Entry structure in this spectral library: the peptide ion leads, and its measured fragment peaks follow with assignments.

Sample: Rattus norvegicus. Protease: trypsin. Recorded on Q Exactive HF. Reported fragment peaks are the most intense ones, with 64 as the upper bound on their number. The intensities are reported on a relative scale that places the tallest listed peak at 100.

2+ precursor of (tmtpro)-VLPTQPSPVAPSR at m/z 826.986
m/z 110.071 (3); m/z 120.081 (1); m/z 136.076 (1); m/z 138.055 (4)
m/z 168.065 (1); m/z 175.119 (3) (y1); m/z 204.087 (1); m/z 230.170 (4)
m/z 232.177 (2); m/z 233.180 (3); m/z 276.101 (2); m/z 305.214 (7) (cleaved tag)
m/z 323.225 (4); m/z 342.177 (3) (y3-NH3); m/z 348.257 (1); m/z 359.204 (3) (y3)
m/z 376.288 (6) (a1); m/z 388.288 (2); m/z 404.283 (22) (b1); m/z 413.214 (1) (y4-NH3)
m/z 430.241 (2) (y4); m/z 433.273 (1); m/z 451.320 (3); m/z 452.250 (1) (internal PSPVA)
m/z 489.372 (1) (a2); m/z 517.367 (17) (b2); m/z 626.362 (2) (y6); m/z 715.467 (2) (b4)
m/z 778.409 (1); m/z 793.418 (1) (y8-NH3); m/z 804.973 (1); m/z 810.447 (12) (y8)
m/z 815.530 (1) (a5); m/z 817.984 (2) (precursor-H2O²⁺); m/z 843.525 (6) (b5); m/z 938.504 (2) (y9)
m/z 1027.612 (2) (b7); m/z 1039.553 (2) (y10); m/z 1118.595 (1) (y11-H2O); m/z 1119.583 (1) (y11-NH3)
m/z 1136.606 (37) (y11); m/z 1223.733 (1) (b9); m/z 1249.691 (21) (y12); m/z 1294.772 (1) (b10)
m/z 1348.759 (3); m/z 1420.794 (4); m/z 1423.805 (3); m/z 1447.806 (1)
m/z 1451.812 (1); m/z 1474.807 (5); m/z 1478.823 (5); m/z 1491.829 (52)
m/z 1495.842 (60); m/z 1519.828 (2); m/z 1522.835 (5); m/z 1652.965 (100) (precursor)
ID confidence: very high, 99%

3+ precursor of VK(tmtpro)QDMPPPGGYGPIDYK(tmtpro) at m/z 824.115
m/z 155.081 (5) (internal PG); m/z 167.118 (3) (internal PP-CO); m/z 169.133 (4); m/z 183.149 (6)
m/z 195.113 (4) (internal PP); m/z 230.170 (7); m/z 244.093 (5) (internal QD); m/z 305.214 (11) (cleaved tag)
m/z 347.171 (3); m/z 388.288 (13); m/z 406.209 (3) (internal PPPGG); m/z 444.224 (3)
m/z 451.320 (21) (y1); m/z 461.304 (11); m/z 472.219 (4) (internal PPGGY); m/z 529.241 (4) (internal PPGGYG)
m/z 532.378 (14) (b2); m/z 541.275 (4); m/z 552.368 (4); m/z 561.369 (4) (internal K(tmtpro)Q)
m/z 569.272 (4) (internal PPPGGY); m/z 614.383 (35) (y2); m/z 626.293 (4); m/z 629.431 (6)
m/z 645.443 (8); m/z 660.436 (6) (b3); m/z 676.395 (14) (internal K(tmtpro)QD); m/z 704.391 (4)
m/z 720.457 (4); m/z 729.411 (33) (y3); m/z 739.377 (5); m/z 757.351 (4)
m/z 757.489 (3); m/z 775.463 (77) (b4); m/z 807.435 (8) (internal K(tmtpro)QDM); m/z 830.505 (8)
m/z 835.430 (11); m/z 842.496 (6) (y4); m/z 854.404 (13); m/z 872.516 (13)
m/z 878.508 (19) (a5); m/z 906.503 (52) (b5); m/z 927.558 (8); m/z 932.485 (5)
m/z 939.547 (23) (y5); m/z 951.456 (3); m/z 952.460 (4); m/z 969.568 (6)
m/z 996.569 (25) (y6); m/z 1003.558 (6) (b6); m/z 1024.611 (4); m/z 1159.635 (6) (y7)
m/z 1216.656 (6) (y8); m/z 1273.676 (10) (y9); m/z 1312.661 (12); m/z 1370.728 (47) (y10)
m/z 1409.714 (12); m/z 1449.768 (4) (y11-H2O); m/z 1467.781 (100) (y11); m/z 1564.833 (61) (y12)
m/z 1583.815 (4); m/z 1591.821 (5); m/z 1930.016 (4); m/z 2407.211 (4)
ID confidence: very high, 99%

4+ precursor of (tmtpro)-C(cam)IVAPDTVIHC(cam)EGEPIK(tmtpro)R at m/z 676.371
m/z 110.071 (16) (imm(H)); m/z 166.061 (2); m/z 175.119 (6) (y1); m/z 213.087 (8) (internal PD)
m/z 251.150 (4) (internal IH); m/z 286.140 (2); m/z 296.125 (11) (internal PDT-H2O); m/z 298.096 (3) (internal HC(cam))
m/z 305.214 (2) (cleaved tag); m/z 314.135 (12) (internal PDT); m/z 367.161 (2); m/z 385.208 (3)
m/z 395.192 (3); m/z 413.203 (5) (internal PDTV); m/z 465.245 (27) (b1); m/z 550.334 (9) (a2)
m/z 578.329 (44) (b2); m/z 613.203 (3); m/z 649.402 (6) (a3); m/z 657.422 (2)
m/z 663.347 (2) (internal PDTVIH); m/z 720.440 (3) (a4); m/z 748.434 (63) (b4); m/z 800.530 (3) (y4-NH3)
m/z 817.557 (20) (y4); m/z 960.513 (8) (b6); m/z 1003.621 (12) (y6); m/z 1043.551 (6) (b7-H2O)
m/z 1060.559 (6); m/z 1131.555 (6); m/z 1132.663 (13) (y7); m/z 1136.572 (7)
m/z 1138.482 (2); m/z 1142.619 (3) (b8-H2O); m/z 1160.632 (7) (b8); m/z 1268.614 (3)
m/z 1269.616 (10); m/z 1272.627 (5); m/z 1273.721 (3) (b9); m/z 1274.614 (2)
m/z 1292.695 (51) (y8); m/z 1381.699 (5); m/z 1385.712 (7); m/z 1412.725 (4) (y9-NH3)
m/z 1429.753 (100) (y9); m/z 1542.837 (52) (y10); m/z 1581.814 (2); m/z 1641.906 (13) (y11)
m/z 1724.939 (2) (y12-H2O); m/z 1742.953 (21) (y12); m/z 1793.895 (5); m/z 1797.907 (8)
m/z 1840.957 (2) (y13-NH3); m/z 1857.981 (12) (y13); m/z 1866.931 (3); m/z 1885.908 (2) (b14)
m/z 1937.015 (5) (y14-H2O); m/z 1955.033 (59) (y14); m/z 2008.052 (2) (y15-H2O); m/z 2026.069 (15) (y15)
m/z 2124.132 (8); m/z 2541.320 (6); m/z 2546.338 (4); m/z 2702.458 (5) (precursor)
ID confidence: very high, 99%